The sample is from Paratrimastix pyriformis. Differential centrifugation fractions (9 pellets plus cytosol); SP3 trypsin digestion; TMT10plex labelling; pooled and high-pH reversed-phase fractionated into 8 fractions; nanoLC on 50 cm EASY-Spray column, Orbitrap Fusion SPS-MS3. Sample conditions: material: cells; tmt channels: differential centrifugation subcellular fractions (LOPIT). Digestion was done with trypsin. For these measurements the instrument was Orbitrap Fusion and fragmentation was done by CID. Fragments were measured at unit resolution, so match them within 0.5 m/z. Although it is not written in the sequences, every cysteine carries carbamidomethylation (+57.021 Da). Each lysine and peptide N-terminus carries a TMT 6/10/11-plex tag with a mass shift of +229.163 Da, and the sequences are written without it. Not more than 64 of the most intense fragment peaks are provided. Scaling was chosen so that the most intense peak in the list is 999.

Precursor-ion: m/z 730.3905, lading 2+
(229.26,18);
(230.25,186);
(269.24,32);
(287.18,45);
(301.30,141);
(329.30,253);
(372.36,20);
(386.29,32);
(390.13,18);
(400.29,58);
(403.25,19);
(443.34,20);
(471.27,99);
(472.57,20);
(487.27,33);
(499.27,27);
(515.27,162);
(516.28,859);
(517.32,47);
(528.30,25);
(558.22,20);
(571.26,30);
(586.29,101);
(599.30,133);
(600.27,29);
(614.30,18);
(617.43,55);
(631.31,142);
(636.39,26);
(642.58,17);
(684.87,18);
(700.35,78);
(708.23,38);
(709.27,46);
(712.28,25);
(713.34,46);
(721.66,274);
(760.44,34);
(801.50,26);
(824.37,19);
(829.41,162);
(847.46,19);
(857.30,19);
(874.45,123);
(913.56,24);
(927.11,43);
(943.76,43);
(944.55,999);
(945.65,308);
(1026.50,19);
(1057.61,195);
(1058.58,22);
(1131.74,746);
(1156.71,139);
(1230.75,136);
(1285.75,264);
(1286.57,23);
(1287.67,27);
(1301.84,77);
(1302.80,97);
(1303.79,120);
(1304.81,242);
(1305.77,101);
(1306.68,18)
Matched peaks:
403.25 y3 +VER
516.28 y4 +I
631.31 y5 +D
760.44 y6 +E
874.45 y7 +N
1131.74 y9 +WA
329.30 b1 +V
515.27 b2 +W
586.29 b3 +A
700.35 b4 +N
829.41 b5 +E
944.55 b6 +D
1057.61 b7 +I
1156.71 b8 +V
1285.75 b9 +E
287.18 y2-NH3
386.29 y3-NH3
499.27 y4-NH3
301.30 a1
487.27 a2
801.50 a5
721.66 precursor-H2O++
517.32 y4 iso1
1058.58 b7 iso1
1286.57 b9 iso1
Match: VWANEDIVER
Assignment confidence: 99%
Molecular formula: C62[13C]4H103N16[15N]O20
Calculated mass: 1458.7670 Da
Explained intensity: 68%
Cleavages seen: 9 of 9
Stretches of unproven order: none